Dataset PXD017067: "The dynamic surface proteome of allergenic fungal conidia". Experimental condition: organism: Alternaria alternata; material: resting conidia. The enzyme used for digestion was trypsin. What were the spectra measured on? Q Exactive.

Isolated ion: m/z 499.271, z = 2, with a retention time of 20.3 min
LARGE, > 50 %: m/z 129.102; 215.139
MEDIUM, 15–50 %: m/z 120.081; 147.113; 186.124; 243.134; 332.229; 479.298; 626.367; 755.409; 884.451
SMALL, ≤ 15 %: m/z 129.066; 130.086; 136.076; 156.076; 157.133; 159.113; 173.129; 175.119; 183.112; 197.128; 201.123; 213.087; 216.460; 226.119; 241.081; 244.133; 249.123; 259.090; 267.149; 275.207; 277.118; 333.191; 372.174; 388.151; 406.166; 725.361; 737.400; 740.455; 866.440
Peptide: LEEFFGKK (0.99)
Theoretical neutral mass: 996.5280 Da; Matched intensity: 76%; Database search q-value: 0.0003; Protein match: Endoplasmic reticulum chaperone BIP (AA0117_g6657, A0A177D9G3); Position in protein: 397-404; Termini: one end was not made by the enzyme; Residues the ladder does not order: none
Labelled peaks:
F immonium 120.081
y1-H2O 129.102
y1-NH3 130.086
y1 147.113
internal-GK 186.124
a2 215.139
b2 243.134
internal-EF-CO 249.123
y2 275.207
internal-EF 277.118
y3 332.229
internal-FGK 333.191
b3 372.174
y4 479.298
y5 626.367
y6-H2O 737.400
y6 755.409
y7-H2O 866.440
y7 884.451